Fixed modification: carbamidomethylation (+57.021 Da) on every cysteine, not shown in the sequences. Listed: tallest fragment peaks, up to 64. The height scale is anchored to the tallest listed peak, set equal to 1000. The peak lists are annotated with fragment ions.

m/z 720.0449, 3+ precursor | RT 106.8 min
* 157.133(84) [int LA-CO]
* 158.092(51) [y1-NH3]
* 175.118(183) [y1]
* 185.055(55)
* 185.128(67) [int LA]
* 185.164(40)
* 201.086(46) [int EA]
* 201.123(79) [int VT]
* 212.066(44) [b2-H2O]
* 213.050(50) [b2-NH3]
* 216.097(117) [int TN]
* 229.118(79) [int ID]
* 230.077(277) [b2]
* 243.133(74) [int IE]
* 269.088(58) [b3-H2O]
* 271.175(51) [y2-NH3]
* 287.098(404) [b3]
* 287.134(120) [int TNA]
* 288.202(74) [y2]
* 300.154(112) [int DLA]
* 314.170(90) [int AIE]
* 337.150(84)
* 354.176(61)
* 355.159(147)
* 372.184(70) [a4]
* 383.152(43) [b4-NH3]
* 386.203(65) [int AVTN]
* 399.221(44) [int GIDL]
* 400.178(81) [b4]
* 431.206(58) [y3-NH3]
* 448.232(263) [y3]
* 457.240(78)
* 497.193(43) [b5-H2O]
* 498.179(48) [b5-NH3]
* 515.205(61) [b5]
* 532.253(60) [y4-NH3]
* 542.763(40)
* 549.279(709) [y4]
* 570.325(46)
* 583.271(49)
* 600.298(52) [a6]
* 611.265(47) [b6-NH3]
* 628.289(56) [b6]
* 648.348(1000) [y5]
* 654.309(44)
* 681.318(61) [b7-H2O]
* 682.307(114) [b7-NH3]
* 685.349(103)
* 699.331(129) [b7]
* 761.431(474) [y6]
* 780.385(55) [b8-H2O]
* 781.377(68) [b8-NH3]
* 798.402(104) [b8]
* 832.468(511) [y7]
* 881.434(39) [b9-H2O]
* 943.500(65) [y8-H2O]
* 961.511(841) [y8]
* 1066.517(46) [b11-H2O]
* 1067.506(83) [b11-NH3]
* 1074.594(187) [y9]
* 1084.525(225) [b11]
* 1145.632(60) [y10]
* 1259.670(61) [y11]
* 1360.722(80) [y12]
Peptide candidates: {"DNGIDLAVTNAIEAIVTCLR": 0.99}
Molecular formula: C91H156N26O32S; Calculated monoisotopic mass: 2157.1100 Da; Precursor error: +1.3 ppm; Matched intensity: 91%; Bonds covered: 18 of 19; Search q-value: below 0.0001; Measured neutral mass: 2157.113 Da

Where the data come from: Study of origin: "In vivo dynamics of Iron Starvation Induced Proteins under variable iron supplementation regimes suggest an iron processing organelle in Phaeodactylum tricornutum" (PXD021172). Material from Phaeodactylum tricornutum was analysed. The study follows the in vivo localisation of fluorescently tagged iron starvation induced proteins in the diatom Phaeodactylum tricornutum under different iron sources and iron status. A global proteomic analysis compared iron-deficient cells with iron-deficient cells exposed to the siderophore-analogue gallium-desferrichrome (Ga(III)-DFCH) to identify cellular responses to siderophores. The sample: material: cells. Proteins were subjected to digestion with trypsin. Analysis was carried out on Q Exactive Plus.